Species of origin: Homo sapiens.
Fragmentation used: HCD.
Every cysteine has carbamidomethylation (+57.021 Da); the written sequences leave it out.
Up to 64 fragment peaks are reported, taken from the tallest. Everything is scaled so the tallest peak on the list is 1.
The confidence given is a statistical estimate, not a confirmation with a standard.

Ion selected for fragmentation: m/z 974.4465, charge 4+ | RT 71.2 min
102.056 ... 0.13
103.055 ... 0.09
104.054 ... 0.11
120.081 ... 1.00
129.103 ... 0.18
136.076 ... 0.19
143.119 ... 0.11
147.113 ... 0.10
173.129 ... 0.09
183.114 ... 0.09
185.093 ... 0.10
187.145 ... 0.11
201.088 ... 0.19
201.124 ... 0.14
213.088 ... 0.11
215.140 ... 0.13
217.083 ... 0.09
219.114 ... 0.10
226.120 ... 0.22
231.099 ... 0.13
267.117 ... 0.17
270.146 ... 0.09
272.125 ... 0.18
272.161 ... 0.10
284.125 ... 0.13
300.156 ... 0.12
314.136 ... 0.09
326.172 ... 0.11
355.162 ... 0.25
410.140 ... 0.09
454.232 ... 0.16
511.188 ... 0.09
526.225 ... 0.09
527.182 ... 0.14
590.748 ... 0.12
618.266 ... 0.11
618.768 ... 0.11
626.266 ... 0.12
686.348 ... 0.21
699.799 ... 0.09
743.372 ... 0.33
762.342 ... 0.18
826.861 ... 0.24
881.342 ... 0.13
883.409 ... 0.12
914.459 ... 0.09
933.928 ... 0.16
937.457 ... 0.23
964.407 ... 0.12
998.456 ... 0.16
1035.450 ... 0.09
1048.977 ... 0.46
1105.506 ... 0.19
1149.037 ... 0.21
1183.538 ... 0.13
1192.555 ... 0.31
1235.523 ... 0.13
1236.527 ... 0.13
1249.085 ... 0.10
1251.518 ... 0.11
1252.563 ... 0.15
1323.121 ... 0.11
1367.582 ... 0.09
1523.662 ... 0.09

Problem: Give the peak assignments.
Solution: y1 (147.113) | y6 (686.348) | y7 (743.372) | y9 (937.457) | y12 (1252.563) | y13 (1367.582) | y15 (1523.662) | y15²⁺ (762.342) | y16²⁺ (826.861) | y17²⁺ (883.409) | y18²⁺ (933.928) | y19²⁺ (998.456) | y20²⁺ (1048.977) | y21²⁺ (1105.506) | y22²⁺ (1149.037) | y23²⁺ (1192.555) | y24²⁺ (1249.085) | b4 (527.182) | b7 (881.342) | b11 (1251.518) | y1-H2O (129.103) | y10-NH3 (1035.450) | y12-NH3 (1235.523) | y12-NH3²⁺ (618.266) | y23-H2O²⁺ (1183.538) | int LS-CO (173.129) | int LS-H2O (183.114) | int LT-CO (187.145) | int AE (201.088) | int LS (201.124) | int TE-H2O (213.088) | int LT (215.140) | int DT (217.083) | int AF (219.114) | int PQ (226.120) | int TE (231.099) | int AEA (272.125) | int PGE (284.125) | int EVA (300.156) | int DTP (314.136) | int PQE (355.162) | int PQEV (454.232) | imm(E) (102.056) | imm(M) (104.054) | imm(F) (120.081) | imm(Y) (136.076) | y12-NH3²⁺ isotope (618.768) | y12-NH3 isotope (1236.527)

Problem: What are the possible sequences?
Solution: M[Oxidation]YDTPQEVAEAFLSSLTETIEGVDAEDGHGPGEQQK 99%

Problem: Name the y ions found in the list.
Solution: y1, y6, y7, y9, y12, y13, y15, y16, y17, y18, y19, y20, y21, y22, y23 and y24.